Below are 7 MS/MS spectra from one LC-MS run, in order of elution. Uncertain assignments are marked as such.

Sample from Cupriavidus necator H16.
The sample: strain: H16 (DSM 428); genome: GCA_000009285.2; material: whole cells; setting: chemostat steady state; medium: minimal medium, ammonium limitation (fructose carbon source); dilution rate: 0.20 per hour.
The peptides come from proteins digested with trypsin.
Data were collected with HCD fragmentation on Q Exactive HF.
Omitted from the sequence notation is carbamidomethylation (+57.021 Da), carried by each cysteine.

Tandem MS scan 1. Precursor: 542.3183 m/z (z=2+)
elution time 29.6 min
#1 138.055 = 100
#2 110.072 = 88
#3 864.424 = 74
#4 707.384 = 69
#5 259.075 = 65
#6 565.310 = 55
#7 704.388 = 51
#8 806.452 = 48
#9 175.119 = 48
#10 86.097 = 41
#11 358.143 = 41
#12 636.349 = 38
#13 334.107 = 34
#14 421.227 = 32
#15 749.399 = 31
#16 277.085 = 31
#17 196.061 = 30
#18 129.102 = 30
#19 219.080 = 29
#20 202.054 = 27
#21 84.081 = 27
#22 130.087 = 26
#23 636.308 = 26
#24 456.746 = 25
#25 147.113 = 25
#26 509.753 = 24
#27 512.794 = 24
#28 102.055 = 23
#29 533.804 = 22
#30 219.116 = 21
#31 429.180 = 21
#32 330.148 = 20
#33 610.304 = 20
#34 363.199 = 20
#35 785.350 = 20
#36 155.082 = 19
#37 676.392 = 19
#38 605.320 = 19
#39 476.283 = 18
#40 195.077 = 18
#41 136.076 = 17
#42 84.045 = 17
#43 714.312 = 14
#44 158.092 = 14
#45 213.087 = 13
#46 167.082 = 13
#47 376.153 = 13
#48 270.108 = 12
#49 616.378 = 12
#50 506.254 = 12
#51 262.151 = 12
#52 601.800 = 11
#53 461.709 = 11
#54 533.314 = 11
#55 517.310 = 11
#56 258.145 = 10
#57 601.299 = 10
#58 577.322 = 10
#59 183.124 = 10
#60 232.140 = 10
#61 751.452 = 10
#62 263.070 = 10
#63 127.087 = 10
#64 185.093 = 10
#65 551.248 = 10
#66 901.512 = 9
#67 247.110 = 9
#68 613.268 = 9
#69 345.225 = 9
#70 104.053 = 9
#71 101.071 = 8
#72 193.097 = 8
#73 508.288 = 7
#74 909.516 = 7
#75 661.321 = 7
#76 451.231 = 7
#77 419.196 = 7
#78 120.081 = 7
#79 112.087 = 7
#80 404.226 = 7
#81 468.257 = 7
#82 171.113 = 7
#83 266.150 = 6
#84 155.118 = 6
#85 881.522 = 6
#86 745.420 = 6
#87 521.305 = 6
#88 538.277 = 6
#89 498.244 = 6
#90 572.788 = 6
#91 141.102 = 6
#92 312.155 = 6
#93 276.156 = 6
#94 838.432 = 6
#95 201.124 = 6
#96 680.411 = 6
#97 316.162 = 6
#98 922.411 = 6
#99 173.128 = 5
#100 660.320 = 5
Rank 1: [Delta:H(2)C(2)]-RGVEVLASAR
Confidence in the match: very weak, 35%
Alternative assignments: none in contention
Interpreted peaks:
y(1) +R 175.119
y(4) +ASA 404.226
y(5) +L 517.310
y(6) +V 616.378
y(7) +E 745.420
y(9) +GV 901.512
b(1) +[Delta:H(2)C(2)]-R 183.124
b(4) +GVE 468.257
b(6) +VL 680.411
b(7) +A 751.452
b(9) +SA 909.516
y(1)-NH3 158.092
y(3)-NH3 316.162
b(4)-NH3 451.231
a(9) 881.522
precursor-H2O++ 533.314
precursor-NH3++ 533.804
immonium E-H2O 84.045
immonium L/I 86.097
immonium E 102.055
immonium R-NH3 112.087

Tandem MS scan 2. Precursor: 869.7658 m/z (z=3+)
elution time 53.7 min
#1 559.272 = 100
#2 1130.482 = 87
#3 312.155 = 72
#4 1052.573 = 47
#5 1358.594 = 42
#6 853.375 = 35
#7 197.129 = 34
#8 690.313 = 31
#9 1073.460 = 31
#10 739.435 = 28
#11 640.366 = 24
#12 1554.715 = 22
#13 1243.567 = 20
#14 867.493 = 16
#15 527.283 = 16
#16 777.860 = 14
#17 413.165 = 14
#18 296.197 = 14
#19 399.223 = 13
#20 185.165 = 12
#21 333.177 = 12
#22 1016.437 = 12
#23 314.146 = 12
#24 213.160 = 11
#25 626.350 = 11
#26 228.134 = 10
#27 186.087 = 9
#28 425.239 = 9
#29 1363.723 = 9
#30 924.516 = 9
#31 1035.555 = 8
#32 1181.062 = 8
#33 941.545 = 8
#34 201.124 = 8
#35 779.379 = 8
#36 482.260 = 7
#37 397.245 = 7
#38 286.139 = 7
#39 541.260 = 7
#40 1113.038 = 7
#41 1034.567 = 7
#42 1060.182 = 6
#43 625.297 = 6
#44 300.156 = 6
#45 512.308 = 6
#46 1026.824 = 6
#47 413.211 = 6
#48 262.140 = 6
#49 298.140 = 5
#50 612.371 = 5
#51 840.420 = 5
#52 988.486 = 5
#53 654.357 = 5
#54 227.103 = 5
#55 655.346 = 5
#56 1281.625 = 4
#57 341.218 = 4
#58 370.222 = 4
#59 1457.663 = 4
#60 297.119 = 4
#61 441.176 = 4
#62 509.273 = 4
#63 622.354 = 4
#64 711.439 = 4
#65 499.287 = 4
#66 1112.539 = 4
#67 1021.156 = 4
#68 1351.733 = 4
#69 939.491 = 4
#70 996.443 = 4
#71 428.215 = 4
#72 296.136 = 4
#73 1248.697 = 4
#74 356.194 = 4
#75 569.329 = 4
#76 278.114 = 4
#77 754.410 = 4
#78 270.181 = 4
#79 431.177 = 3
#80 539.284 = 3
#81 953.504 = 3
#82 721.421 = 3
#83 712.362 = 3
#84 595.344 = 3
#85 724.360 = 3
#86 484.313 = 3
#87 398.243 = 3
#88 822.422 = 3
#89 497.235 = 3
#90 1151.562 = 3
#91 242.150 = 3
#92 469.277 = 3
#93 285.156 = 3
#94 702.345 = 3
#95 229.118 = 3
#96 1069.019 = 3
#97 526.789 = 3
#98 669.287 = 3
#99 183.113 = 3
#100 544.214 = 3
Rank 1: IVGELGAVQGQPVDIGGYYMPEADK selected as M+1
Confidence in the match: very strong, 99%
Alternative assignments: none in contention
Explained intensity: 80%
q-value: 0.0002
Protein: Isocitrate dehydrogenase [NADP] (icd2, Q0JZW1)
Residues: 701-725
Order not fixed by the main ion series: I1-V2, P21-E22, D24-K25
Interpreted peaks:
y(2) +DK 262.140
y(3) +A 333.177
y(5) +PE 559.272
y(6) +M 690.313
y(7) +Y 853.375
y(8) +Y 1016.437
y(9) +G 1073.460
y(10) +G 1130.482
y(11) +I 1243.567
y(12) +D 1358.594
y(13) +V 1457.663
y(14) +P 1554.715
y(14)++ 777.860
b(2) +IV 213.160
b(3) +G 270.181
b(4) +E 399.223
b(5) +L 512.308
b(6) +G 569.329
b(7) +A 640.366
b(8) +V 739.435
b(9) +Q 867.493
b(10) +G 924.516
b(11) +Q 1052.573
b(13) +PV 1248.697
b(14) +D 1363.723
y(5)-H2O 541.260
b(7)-H2O 622.354
b(8)-H2O 721.421
b(11)-H2O 1034.567
b(11)-NH3 1035.555
a(2) 185.165
a(5) 484.313
a(7) 612.371
a(8) 711.439
int(QG) 186.087
int(PV) 197.129
int(DI-CO) 201.124
int(PE) 227.103
int(VQ) 228.134
int(DI) 229.118
int(LGA) 242.150
int(GGY) 278.114
int(VQG) 285.156
int(VGE) 286.139
int(PEA) 298.140
int(GEL) 300.156
int(PVD) 312.155
int(QGQ) 314.146
int(LGAV) 341.218
int(GAVQ) 356.194
int(PEAD) 413.165
int(VQGQ) 413.211
int(PVDI) 425.239
int(GGYY) 441.176
int(PVDIG) 482.260
int(PVDIGG) 539.284

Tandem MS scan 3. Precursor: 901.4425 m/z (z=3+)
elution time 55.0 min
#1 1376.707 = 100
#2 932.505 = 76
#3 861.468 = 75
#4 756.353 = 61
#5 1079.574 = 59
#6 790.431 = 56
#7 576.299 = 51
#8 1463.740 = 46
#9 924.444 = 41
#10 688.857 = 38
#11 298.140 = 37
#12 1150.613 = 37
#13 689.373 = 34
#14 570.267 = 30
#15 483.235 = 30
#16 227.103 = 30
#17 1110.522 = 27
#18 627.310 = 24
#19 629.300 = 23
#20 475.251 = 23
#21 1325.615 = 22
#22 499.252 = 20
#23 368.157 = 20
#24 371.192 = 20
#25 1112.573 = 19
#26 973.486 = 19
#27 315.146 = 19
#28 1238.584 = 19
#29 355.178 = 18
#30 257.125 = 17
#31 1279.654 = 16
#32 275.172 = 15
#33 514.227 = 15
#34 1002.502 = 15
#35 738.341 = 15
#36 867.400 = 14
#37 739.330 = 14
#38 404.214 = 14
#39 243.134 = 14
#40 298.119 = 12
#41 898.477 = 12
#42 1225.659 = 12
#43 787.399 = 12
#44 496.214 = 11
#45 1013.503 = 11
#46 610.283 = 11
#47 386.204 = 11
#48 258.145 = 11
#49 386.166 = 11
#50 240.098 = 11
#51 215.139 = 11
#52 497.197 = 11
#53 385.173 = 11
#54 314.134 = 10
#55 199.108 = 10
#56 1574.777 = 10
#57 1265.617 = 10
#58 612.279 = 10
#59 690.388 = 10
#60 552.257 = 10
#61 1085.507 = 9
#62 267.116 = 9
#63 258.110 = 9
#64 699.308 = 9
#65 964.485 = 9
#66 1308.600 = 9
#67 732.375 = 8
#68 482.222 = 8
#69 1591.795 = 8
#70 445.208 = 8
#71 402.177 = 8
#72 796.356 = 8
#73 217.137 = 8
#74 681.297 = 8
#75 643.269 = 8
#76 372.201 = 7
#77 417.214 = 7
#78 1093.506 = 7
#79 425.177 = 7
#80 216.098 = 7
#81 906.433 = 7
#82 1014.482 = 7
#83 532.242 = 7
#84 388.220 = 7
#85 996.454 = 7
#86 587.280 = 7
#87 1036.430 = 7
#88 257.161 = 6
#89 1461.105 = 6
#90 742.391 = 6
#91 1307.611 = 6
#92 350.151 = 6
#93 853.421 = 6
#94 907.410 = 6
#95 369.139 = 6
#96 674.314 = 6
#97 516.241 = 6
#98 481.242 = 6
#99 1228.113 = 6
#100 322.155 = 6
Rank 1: LEQQGAEPAWQSPEAFAATITAEQK selected as M+1
Confidence in the match: very strong, 99%
Alternative assignments: none in contention
Explained intensity: 76%
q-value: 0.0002
Protein: Probable extra-cytoplasmic solute receptor (H16_B0766, Q0K361)
Residues: 297-321
Order not fixed by the main ion series: L1-E2, G5-A6, P8-A9, T19-I20, Q24-K25
Interpreted peaks:
y(2) +QK 275.172
y(3) +E 404.214
y(4) +A 475.251
y(5) +T 576.299
y(7) +TI 790.431
y(8) +A 861.468
y(9) +A 932.505
y(10) +F 1079.574
y(11) +A 1150.613
y(12) +E 1279.654
y(13) +P 1376.707
y(13)++ 688.857
y(14) +S 1463.740
y(14)++ 732.375
y(15) +Q 1591.795
y(18)++ +PAW 973.486
b(2) +LE 243.134
b(3) +Q 371.192
b(4) +Q 499.252
b(6) +GA 627.310
b(7) +E 756.353
b(9) +PA 924.444
b(10) +W 1110.522
b(11) +Q 1238.584
b(12) +S 1325.615
y(2)-H2O 257.161
y(2)-NH3 258.145
y(3)-H2O 386.204
y(15)-NH3 1574.777
y(15)-H2O++ 787.399
y(18)-H2O++ 964.485
b(4)-H2O 481.242
b(4)-NH3 482.222
b(6)-NH3 610.283
b(7)-H2O 738.341
b(7)-NH3 739.330
b(9)-H2O 906.433
b(9)-NH3 907.410
b(12)-H2O 1307.611
a(2) 215.139
int(EP-CO) 199.108
int(QS) 216.098
int(EP) 227.103
int(EQ-H2O) 240.098
int(QQ) 257.125
int(EQ) 258.110
int(AEP) 298.140
int(SPE) 314.134
int(WQ) 315.146
int(PAW) 355.178
int(EQQ-H2O) 368.157
int(SPEA) 385.173
int(EQQ) 386.166
int(WQS) 402.177
int(PEAF) 445.208
int(PAWQ) 483.235
int(PAWQS) 570.267
int(PEAFAA) 587.280

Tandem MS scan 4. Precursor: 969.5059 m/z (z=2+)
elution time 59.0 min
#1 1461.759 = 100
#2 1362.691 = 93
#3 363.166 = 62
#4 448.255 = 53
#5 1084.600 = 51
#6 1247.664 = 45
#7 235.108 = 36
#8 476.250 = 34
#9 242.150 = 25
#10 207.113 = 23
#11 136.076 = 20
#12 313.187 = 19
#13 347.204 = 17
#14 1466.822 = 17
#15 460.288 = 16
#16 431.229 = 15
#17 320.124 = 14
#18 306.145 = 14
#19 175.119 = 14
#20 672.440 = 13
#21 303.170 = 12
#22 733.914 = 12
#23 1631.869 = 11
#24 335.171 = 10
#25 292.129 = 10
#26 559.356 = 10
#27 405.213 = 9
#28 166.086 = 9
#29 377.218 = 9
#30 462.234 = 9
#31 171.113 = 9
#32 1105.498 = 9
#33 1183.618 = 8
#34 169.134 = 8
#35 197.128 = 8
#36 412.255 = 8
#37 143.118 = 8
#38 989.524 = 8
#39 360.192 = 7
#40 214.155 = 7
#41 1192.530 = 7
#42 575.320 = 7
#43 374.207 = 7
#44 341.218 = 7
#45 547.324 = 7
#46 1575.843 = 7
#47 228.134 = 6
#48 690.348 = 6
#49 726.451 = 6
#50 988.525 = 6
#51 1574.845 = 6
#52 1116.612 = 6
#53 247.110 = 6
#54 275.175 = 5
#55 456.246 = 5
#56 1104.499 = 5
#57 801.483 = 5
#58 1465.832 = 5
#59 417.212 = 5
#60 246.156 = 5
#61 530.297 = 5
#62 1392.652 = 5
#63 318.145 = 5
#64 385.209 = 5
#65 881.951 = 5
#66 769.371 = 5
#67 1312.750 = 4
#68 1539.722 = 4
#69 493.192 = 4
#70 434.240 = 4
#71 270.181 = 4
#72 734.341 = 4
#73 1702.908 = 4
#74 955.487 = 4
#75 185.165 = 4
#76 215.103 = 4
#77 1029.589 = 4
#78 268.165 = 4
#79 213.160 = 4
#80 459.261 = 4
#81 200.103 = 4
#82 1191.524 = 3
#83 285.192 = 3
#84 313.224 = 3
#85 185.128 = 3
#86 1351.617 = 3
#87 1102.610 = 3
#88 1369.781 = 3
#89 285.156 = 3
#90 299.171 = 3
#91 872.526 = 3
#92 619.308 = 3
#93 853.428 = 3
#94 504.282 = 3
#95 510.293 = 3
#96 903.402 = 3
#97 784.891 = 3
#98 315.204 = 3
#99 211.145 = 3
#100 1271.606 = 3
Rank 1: AYAGIVDYDPAELVITAR selected as M+1
Confidence in the match: very strong, 99%
Alternative assignments: none in contention
Explained intensity: 68%
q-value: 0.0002
Protein: 2-Hydroxy-acid oxidase, FAD-binding subunit (glcE, Q0K750)
Residues: 46-63
Order not fixed by the main ion series: A1-Y2, D9-P10
Interpreted peaks:
y(1) +R 175.119
y(2) +A 246.156
y(3) +T 347.204
y(4) +I 460.288
y(5) +V 559.356
y(6) +L 672.440
y(7) +E 801.483
y(8) +A 872.526
y(10) +DP 1084.600
y(11) +Y 1247.664
y(12) +D 1362.691
y(13) +V 1461.759
y(14) +I 1574.845
y(15) +G 1631.869
y(16) +A 1702.908
b(2) +AY 235.108
b(3) +A 306.145
b(4) +G 363.166
b(5) +I 476.250
b(6) +V 575.320
b(7) +D 690.348
a(2) 207.113
a(4) 335.171
a(5) 448.255
a(6) 547.324
int(GI-CO) 143.118
int(GI) 171.113
int(IV-CO) 185.165
int(IV) 213.160
int(VD) 215.103
int(AGI) 242.150
int(GIV) 270.181
int(YAG) 292.129
int(AGIV) 341.218
int(GIVD) 385.209
int(YAGI) 405.213
int(VDYD) 493.192
int(PAELV) 510.293
immonium Y 136.076
y(14) iso1 1575.843

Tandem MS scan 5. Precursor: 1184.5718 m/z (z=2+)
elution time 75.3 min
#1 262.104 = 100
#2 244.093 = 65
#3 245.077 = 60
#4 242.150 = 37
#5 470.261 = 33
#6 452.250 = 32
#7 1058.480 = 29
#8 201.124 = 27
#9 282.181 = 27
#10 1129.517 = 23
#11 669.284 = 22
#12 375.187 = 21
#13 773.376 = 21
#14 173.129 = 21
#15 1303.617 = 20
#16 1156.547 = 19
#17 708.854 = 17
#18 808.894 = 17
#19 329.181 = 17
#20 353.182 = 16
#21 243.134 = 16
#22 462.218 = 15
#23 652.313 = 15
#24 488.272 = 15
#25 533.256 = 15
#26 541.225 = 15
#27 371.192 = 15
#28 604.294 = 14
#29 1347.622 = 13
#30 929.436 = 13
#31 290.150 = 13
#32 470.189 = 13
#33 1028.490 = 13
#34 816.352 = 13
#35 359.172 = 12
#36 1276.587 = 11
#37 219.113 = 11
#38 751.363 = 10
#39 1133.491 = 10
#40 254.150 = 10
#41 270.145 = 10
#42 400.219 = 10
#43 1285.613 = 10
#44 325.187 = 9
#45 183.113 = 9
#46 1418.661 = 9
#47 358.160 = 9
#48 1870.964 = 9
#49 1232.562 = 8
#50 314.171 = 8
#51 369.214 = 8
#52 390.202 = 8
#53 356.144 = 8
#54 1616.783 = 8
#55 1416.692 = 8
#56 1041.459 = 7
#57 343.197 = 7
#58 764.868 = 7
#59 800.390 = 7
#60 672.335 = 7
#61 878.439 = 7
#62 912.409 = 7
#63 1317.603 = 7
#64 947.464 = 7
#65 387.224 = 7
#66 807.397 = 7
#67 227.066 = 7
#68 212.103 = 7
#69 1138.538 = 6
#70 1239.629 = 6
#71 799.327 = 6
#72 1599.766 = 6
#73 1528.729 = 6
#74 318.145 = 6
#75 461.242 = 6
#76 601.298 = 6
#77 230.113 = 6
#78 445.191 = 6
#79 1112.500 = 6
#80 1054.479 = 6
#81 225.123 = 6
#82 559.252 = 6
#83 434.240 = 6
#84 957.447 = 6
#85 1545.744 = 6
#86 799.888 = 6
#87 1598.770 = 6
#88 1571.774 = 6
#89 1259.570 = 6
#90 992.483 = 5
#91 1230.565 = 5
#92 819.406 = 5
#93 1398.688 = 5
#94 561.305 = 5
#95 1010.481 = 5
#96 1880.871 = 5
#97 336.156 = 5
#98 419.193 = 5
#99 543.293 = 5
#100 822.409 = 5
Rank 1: VTVSTPEENAQFLEAFAASLQD selected as M+1
Confidence in the match: very strong, 99%
Alternative assignments: none in contention
Explained intensity: 62%
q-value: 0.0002
Protein: Histidinol-phosphate aminotransferase (hisC, Q0K688)
Residues: 345-366
Order not fixed by the main ion series: V1-T2, V3-S4, P6-N9, Q21-D22
Interpreted peaks:
y(2) +QD 262.104
y(3) +L 375.187
y(4) +S 462.218
y(5) +A 533.256
y(6) +A 604.294
y(7) +F 751.363
b(2) +VT 201.124
b(4) +VS 387.224
b(5) +T 488.272
b(9) 957.447
b(10) +A 1028.490
b(11) +Q 1156.547
b(12) +F 1303.617
b(13) +L 1416.692
b(14) +E 1545.744
b(15) +A 1616.783
y(2)-H2O 244.093
y(2)-NH3 245.077
y(3)-NH3 358.160
y(4)-NH3 445.191
b(2)-H2O 183.113
b(3)-H2O 282.181
b(4)-H2O 369.214
b(5)-H2O 470.261
b(10)-H2O 1010.481
b(11)-H2O 1138.538
b(12)-H2O 1285.613
b(13)-H2O 1398.688
b(14)-NH3 1528.729
b(15)-H2O 1598.770
b(15)-NH3 1599.766
a(2) 173.129
int(AAS-H2O) 212.103
int(AF) 219.113
int(LE-H2O) 225.123
int(AAS) 230.113
int(LQ) 242.150
int(LE) 243.134
int(AFA) 290.150
int(LEA) 314.171
int(SLQ) 329.181
int(AASL) 343.197
int(PEE) 356.144
int(FLE) 390.202
int(ASLQ) 400.219
int(EAFA) 419.193
int(FLEA) 461.242
int(PEEN) 470.189
int(PEENA) 541.225
int(PEENAQ) 669.284

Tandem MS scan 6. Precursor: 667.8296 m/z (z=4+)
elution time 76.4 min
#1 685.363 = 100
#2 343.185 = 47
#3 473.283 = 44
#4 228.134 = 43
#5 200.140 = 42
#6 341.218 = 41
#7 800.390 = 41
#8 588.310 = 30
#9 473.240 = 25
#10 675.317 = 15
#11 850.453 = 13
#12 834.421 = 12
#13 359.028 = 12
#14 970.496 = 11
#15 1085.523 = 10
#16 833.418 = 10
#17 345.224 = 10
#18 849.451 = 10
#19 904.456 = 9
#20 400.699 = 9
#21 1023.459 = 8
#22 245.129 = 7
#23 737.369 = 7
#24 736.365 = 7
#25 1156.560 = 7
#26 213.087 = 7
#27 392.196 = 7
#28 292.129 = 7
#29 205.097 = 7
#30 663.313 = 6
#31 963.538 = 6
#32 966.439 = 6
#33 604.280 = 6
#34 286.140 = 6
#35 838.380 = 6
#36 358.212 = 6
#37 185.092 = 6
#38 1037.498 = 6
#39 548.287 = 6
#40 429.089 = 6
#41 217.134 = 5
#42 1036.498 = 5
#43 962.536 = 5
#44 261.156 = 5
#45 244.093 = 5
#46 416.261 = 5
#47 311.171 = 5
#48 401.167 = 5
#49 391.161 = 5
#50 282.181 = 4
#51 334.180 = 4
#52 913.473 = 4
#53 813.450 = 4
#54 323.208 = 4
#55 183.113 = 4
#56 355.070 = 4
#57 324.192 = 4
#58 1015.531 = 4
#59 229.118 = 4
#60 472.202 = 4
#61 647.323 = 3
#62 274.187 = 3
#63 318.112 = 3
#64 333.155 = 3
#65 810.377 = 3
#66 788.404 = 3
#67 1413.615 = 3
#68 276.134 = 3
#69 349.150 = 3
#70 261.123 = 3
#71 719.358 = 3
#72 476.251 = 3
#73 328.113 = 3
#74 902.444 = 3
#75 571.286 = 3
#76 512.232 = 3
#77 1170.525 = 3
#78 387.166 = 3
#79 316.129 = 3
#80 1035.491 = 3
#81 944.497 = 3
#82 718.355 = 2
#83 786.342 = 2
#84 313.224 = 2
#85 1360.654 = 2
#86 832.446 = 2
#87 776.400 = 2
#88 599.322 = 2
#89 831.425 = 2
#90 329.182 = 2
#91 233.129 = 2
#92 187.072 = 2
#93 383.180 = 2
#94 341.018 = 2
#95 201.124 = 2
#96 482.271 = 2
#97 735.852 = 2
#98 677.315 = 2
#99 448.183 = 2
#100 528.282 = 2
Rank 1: NLIPFLDMAYQGFADGIDPDGAAVR selected as M+2
Confidence in the match: very strong, 99%
Alternative assignments: none in contention
Explained intensity: 72%
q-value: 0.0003
Protein: Aminotransferase (tyrB1, Q0KCH9)
Residues: 207-231
Order not fixed by the main ion series: N1-L2, P4-D7, Y10-Q11, G12-F13, V24-R25
Interpreted peaks:
y(2) +VR 274.187
y(3) +A 345.224
y(4) +A 416.261
y(5) +G 473.283
y(6) +D 588.310
y(7) +P 685.363
y(7)++ 343.185
y(8) +D 800.390
y(8)++ 400.699
y(9) +I 913.473
y(10) +G 970.496
y(11) +D 1085.523
y(12) +A 1156.560
y(14) +GF 1360.654
b(2) +NL 228.134
b(3) +I 341.218
b(7) 813.450
b(8) +M 944.497
b(9) +A 1015.531
y(6)-NH3 571.286
y(7)-H2O++ 334.180
y(15)-H2O++ 735.852
b(3)-H2O 323.208
b(3)-NH3 324.192
a(2) 200.140
a(3) 313.224
int(DP-CO) 185.092
int(AD) 187.072
int(LD-CO) 201.124
int(GF) 205.097
int(DP) 213.087
int(PF-CO) 217.134
int(LD) 229.118
int(ADG) 244.093
int(PF) 245.129
int(GFA) 276.134
int(DGI) 286.140
int(YQ) 292.129
int(DMA) 318.112
int(DPD) 328.113
int(QGF) 333.155
int(YQG) 349.150
int(IPF) 358.212
int(GFAD) 391.161
int(DGID) 401.167
int(PFLD) 473.240
int(PFLDM) 604.280
int(PFLDMA) 675.317

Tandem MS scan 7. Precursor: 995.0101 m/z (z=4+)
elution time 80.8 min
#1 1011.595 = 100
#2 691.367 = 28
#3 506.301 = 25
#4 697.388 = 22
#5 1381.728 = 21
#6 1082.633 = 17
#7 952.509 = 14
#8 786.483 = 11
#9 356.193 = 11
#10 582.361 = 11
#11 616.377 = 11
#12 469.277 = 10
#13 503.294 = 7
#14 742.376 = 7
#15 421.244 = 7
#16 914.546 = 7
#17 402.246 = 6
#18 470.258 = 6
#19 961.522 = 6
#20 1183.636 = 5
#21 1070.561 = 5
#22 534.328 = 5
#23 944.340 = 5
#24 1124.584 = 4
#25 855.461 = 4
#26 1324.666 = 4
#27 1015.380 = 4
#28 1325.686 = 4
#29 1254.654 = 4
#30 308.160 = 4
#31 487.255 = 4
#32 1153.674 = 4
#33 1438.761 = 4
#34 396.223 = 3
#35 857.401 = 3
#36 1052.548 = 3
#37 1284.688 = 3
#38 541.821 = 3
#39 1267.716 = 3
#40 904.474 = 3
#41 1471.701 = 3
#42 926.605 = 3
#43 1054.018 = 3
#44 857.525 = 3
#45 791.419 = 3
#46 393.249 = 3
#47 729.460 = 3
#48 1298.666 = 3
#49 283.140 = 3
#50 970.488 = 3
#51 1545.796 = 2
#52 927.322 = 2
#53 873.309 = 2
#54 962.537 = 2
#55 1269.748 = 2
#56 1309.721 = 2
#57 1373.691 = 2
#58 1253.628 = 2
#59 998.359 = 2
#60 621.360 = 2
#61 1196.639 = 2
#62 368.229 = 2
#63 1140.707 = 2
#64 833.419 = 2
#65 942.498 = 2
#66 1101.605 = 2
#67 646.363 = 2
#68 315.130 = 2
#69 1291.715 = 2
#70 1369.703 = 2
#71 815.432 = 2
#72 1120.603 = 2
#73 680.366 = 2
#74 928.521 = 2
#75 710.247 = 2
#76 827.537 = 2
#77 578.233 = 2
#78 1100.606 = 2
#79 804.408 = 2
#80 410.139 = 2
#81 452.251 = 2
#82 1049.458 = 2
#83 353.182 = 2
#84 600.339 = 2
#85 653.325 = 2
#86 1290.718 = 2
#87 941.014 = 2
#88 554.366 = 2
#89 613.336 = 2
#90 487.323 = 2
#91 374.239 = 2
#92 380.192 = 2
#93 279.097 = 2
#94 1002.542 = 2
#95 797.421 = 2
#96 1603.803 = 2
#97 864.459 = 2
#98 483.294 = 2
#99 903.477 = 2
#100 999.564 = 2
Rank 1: VQQLLDPGTPFLELSQLAAYDMYDNAAPGAGIITGIGR selected as M+1
Confidence in the match: very strong, 99%
Alternative assignments: none in contention
Explained intensity: 58%
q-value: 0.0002
Protein: Carboxyltransferase (H16_A0177, Q0KF92)
Residues: 60-97
Order not fixed by the main ion series: V1-Q3, P7-T9, P10-F11, L14-M22, Y23-D24, G35-R38
Interpreted peaks:
y(4) 402.246
y(5) +T 503.294
y(6) +I 616.377
y(7) +I 729.460
y(8) +G 786.483
y(9) +A 857.525
y(10) +G 914.546
y(11) +P 1011.595
y(11)++ 506.301
y(12) +A 1082.633
y(12)++ 541.821
y(13) +A 1153.674
y(14) +N 1267.716
y(16) +YD 1545.796
b(3) +VQQ 356.193
b(4) +L 469.277
b(5) +L 582.361
b(6) +D 697.388
b(9) +PGT 952.509
b(11) +PF 1196.639
b(12) +L 1309.721
b(13) +E 1438.761
b(4)-NH3 452.251
b(6)-NH3 680.366
b(12)-H2O 1291.715
a(5) 554.366
int(YD) 279.097
int(PGAG) 283.140
int(PGTP) 353.182
int(PGAGI) 396.223
int(YDM) 410.139
int(QLLD) 470.258
int(QQLL) 483.294
int(PFLE) 487.255
int(PFLEL) 600.339
int(PGTPFL) 613.336